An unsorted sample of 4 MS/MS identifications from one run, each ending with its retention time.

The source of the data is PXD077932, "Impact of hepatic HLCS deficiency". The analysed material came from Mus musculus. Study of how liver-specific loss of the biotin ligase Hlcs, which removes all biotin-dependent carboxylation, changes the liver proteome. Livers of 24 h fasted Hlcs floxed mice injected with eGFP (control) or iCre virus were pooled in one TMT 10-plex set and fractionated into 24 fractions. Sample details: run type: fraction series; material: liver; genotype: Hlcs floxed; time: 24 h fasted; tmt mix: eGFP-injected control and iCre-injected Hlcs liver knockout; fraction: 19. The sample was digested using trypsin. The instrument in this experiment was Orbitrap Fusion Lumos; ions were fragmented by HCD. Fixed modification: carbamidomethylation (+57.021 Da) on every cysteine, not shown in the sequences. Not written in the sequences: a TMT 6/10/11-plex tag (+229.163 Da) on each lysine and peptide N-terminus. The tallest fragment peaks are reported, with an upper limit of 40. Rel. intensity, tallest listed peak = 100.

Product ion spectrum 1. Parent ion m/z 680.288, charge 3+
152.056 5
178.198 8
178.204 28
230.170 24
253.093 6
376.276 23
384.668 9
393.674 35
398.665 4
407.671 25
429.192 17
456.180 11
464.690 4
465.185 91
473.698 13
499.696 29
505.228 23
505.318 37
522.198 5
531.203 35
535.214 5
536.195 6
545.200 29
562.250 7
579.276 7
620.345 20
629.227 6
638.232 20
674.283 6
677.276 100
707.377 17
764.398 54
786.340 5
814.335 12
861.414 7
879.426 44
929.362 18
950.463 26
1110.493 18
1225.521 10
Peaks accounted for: y1 +K = 376.28, y2 +E = 505.32, y3 +D = 620.35, y4 +S = 707.38, y5 +G = 764.40, y6 +D = 879.43, y7 +A = 950.46, y8 +C = 1110.49, y9 +D = 1225.52, b2 +CD = 505.23, b3 +G = 562.25, b4 +D = 677.28, b5 +H = 814.34, b5²⁺ = 407.67, b6 +D = 929.36, b6²⁺ = 465.19, b7²⁺ +C = 545.20, b9²⁺ +AD = 638.23, y6-H2O = 861.41, b5-H2O²⁺ = 398.67, b6-H2O²⁺ = 456.18, b7-H2O²⁺ = 536.20, b9-H2O²⁺ = 629.23, a5 = 786.34, precursor-H2O³⁺ = 674.28, DH internal = 253.09, intact tag = 230.17
Call: CDGDHDCADGSDEK
Reliability: 0.99
Eluted at 20.8 min

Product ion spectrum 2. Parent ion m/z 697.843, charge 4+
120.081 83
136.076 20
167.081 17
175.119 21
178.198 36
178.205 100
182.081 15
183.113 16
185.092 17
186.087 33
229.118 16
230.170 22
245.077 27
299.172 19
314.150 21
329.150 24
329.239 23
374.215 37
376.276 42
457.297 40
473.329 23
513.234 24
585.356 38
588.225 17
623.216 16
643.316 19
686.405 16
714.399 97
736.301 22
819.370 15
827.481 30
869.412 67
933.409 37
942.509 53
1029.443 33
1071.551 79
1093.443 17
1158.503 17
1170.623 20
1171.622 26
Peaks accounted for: y1 +R = 175.12, y3 +QA = 374.22, y8 = 933.41, y9 +C = 1093.44, b1 +V = 329.24, b2 +Q = 457.30, b3 +Q = 585.36, b4 +E = 714.40, b5 +I = 827.48, b6 +D = 942.51, b7 +E = 1071.55, b8 +V = 1170.62, y6-CH4SO = 643.32, y8-CH4SO = 869.41, y9-CH4SO = 1029.44, a4 = 686.41, IGQ internal = 299.17, intact tag = 230.17, b8+i = 1171.62
Call: VQQEIDEVIGQVQCPEM[+15.9949]ADQAR
Reliability: 0.99
Eluted at 69.6 min

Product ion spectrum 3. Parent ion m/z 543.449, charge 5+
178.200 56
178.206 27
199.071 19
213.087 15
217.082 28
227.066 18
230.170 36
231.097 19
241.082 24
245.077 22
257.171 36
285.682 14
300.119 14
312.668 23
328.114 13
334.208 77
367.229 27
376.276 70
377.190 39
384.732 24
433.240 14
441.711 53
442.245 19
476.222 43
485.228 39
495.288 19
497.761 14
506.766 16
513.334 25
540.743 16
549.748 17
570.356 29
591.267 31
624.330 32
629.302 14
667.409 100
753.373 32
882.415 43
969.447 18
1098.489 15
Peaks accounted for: y1 +K = 376.28, y2 +H = 513.33, y2²⁺ = 257.17, y3 +G = 570.36, y3²⁺ = 285.68, y4 +P = 667.41, y4²⁺ = 334.21, y5²⁺ +T = 384.73, y6²⁺ +D = 442.25, y7²⁺ +E = 506.77, b1 +H = 367.23, b2 +Q = 495.29, b3 +E = 624.33, b3²⁺ = 312.67, b4 +E = 753.37, b4²⁺ = 377.19, b5 +E = 882.42, b5²⁺ = 441.71, b6 +S = 969.45, b6²⁺ = 485.23, b7 +E = 1098.49, b7²⁺ = 549.75, y6-H2O²⁺ = 433.24, y7-H2O²⁺ = 497.76, b6-H2O²⁺ = 476.22, b7-H2O²⁺ = 540.74, b8-H2O²⁺ = 591.27, ES-H2O internal = 199.07, ET-H2O internal = 213.09, ES internal = 217.08, ED-H2O internal = 227.07, ET internal = 231.10, ED internal = 245.08, intact tag = 230.17
Call: HQEEESETEEDEEDTPGHK
Reliability: 0.99
Eluted at 24.1 min

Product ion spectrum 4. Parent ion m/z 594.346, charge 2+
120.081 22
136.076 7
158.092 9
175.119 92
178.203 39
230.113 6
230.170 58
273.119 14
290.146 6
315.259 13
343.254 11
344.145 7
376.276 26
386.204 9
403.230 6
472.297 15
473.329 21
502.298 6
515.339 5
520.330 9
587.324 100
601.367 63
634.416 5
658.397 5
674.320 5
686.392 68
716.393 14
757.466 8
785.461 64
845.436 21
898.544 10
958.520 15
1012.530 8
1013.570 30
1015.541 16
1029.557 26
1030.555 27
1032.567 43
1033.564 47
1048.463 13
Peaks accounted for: y1 +R = 175.12, y2 +D = 290.15, y3 +I = 403.23, y4 +V = 502.30, y5 +V = 601.37, y6 +D = 716.39, y7 +E = 845.44, b1 +L = 343.25, b2 +E = 472.30, b3 +D = 587.32, b4 +V = 686.39, b5 +V = 785.46, b6 +I = 898.54, b7 +D = 1013.57, y1-NH3 = 158.09, y2-NH3 = 273.12, y3-NH3 = 386.20, a1 = 315.26, a4 = 658.40, a5 = 757.47, EDV internal = 344.15, intact tag = 230.17
Call: LEDVVIDR
Reliability: 0.99
Eluted at 56.8 min